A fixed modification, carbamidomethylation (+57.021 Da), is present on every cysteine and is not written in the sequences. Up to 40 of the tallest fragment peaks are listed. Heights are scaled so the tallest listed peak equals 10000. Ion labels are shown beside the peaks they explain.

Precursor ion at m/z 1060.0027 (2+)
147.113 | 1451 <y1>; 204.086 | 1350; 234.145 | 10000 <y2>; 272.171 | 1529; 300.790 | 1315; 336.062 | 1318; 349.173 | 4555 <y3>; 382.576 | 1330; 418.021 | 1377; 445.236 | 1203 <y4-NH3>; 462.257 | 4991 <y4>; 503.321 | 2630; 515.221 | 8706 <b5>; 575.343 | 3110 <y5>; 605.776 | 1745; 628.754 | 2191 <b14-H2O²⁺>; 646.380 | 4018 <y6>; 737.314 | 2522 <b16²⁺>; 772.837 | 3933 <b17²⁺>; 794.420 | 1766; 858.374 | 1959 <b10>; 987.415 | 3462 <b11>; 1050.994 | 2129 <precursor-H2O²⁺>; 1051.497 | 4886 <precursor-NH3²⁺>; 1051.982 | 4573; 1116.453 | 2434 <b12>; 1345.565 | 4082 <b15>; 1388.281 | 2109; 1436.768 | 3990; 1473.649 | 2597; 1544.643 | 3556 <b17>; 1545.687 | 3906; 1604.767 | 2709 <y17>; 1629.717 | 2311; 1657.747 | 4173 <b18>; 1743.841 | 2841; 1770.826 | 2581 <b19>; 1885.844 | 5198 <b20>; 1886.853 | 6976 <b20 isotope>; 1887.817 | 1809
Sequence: REGGDGASGAEEGTAQALLDSK - 99%
PTMs: none; Calculated mass: 2117.9825 Da; Mass error: +3.9 ppm; Matched intensity: 70%; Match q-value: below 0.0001; Observed mass: 2117.991 Da; Residues whose order the peaks leave open: R1-D5, G6-A10, G13-A15

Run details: The digest was prepared with trypsin. The data were collected using HCD fragmentation.